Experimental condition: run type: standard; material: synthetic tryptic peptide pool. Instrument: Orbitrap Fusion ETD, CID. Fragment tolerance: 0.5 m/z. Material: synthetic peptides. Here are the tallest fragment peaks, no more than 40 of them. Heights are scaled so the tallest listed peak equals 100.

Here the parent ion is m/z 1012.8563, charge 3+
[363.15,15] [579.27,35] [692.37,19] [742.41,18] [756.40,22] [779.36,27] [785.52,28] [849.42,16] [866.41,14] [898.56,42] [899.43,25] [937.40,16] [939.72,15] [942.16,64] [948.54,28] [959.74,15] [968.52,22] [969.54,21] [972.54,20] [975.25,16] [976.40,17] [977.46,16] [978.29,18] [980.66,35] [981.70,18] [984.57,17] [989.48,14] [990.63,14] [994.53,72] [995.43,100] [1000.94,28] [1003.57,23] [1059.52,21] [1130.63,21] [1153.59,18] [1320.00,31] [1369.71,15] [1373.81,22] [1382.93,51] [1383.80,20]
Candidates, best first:
1. AVVPLNKM(ox)TAISPEPQTLASTEQNEVPR | 90%
Formula: C130H218N36O45S
Calculated monoisotopic mass: 3035.5598 Da
Error: -4.2 ppm
Residues whose order the peaks leave open: A1-I11, P13-E14, P15-L18, T21-E22, Q23-V26, P27-R28
Fragment matches:
* 742.41 = y(6)
* 972.54 = y(8)
* 1059.52 = y(9)
* 1130.63 = y(10)
* 785.52 = y(14)^2+
* 898.56 = y(16)^2+
* 942.16 = y(17)^2+
* 1382.93 = b(26)^2+
* 980.66 = b(19)-18^2+